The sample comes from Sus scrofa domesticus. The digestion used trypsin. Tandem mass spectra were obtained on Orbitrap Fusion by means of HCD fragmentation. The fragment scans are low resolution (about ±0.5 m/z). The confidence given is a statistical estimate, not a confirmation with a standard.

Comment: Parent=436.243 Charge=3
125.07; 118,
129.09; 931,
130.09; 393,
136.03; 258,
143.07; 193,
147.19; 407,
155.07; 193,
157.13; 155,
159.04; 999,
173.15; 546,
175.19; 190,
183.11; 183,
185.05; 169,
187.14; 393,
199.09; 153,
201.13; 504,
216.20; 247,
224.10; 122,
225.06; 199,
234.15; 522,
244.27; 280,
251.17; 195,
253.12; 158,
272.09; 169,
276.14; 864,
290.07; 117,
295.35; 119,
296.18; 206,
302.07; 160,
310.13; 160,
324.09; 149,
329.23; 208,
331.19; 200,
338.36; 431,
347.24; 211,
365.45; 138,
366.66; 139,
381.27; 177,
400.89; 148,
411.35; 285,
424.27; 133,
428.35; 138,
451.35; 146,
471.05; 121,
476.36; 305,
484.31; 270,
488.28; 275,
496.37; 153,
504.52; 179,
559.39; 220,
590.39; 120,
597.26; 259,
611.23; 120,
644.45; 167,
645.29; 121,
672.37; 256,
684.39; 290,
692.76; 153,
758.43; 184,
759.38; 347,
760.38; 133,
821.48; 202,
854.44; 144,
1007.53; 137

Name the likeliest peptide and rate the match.
LSVADHSLHLSK
ID confidence: 99%

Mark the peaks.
{"147.19": "y1", "234.15": "y2", "347.24": "y3", "484.31": "y4", "684.39": "y6", "821.48": "y7", "411.35": "y7(2+)", "1007.53": "y9", "504.52": "y9(2+)", "201.13": "b2", "129.09": "y1-H2O", "329.23": "y3-H2O", "183.11": "b2-H2O", "173.15": "a2", "597.26": "y11(2+) or y5"}

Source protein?
thioredoxin-dependent peroxiredoxin (PRDX4, A0A0B8RTC3), residues 68 to 79.

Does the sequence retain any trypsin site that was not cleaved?
It has none.